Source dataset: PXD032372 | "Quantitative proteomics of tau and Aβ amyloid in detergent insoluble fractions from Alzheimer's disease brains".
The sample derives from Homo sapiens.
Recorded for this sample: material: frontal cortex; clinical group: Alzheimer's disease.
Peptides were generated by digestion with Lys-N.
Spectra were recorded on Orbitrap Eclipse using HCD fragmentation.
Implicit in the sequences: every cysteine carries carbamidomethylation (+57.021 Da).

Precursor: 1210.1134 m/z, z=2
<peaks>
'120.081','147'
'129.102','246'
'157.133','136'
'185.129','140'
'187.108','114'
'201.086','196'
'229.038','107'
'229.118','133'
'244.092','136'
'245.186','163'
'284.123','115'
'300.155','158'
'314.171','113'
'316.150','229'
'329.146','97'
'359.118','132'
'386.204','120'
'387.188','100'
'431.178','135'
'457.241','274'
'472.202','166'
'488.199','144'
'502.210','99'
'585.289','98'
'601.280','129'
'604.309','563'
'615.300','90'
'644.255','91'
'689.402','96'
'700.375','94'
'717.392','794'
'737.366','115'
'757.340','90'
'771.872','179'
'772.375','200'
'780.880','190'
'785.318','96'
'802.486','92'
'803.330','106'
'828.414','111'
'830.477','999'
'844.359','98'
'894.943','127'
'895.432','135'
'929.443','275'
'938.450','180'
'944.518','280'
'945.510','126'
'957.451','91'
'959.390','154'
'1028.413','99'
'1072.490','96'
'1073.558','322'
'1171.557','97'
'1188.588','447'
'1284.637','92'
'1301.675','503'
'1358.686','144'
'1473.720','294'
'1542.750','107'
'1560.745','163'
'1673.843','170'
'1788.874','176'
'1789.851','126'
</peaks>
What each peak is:
120.081 imm F
157.133 int(AL-CO)
185.129 int(AL)
187.108 int(SV)
201.086 int(EA)
229.118 int(DL)
244.092 int(NE)
245.186 y2
300.155 int(VEA)
314.171 int(EAL)
316.150 int(DSL)
329.146 int(QEA)
359.118 int(NED)
386.204 b3
387.188 int(SVEA)
431.178 int(DSLD)
457.241 b4
472.202 int(LNED)
604.309 b5
689.402 a6
700.375 b6-NH3
717.392 b6
737.366 b13++
771.872 b14-H2O++
772.375 b14-NH3++
780.880 b14++
802.486 a7
828.414 b15-H2O++
830.477 b7
894.943 b16++
929.443 b17-H2O++
938.450 b17++
944.518 b8
1073.558 b9
1171.557 b10-NH3
1188.588 b10
1284.637 b11-NH3
1301.675 b11
1358.686 b12
1473.720 b13
1542.750 b14-H2O
1560.745 b14
1673.843 b15
1788.874 b16
Candidates:
1. KQEAFLLNEDLGDSLDSVEALL | 99%
Mods: none
Elemental formula: C106H171N25O39
Calculated mass: 2418.2166 Da
Intensity explained: 80%
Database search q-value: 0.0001
Species: Homo sapiens
Measured neutral mass: 2418.212 Da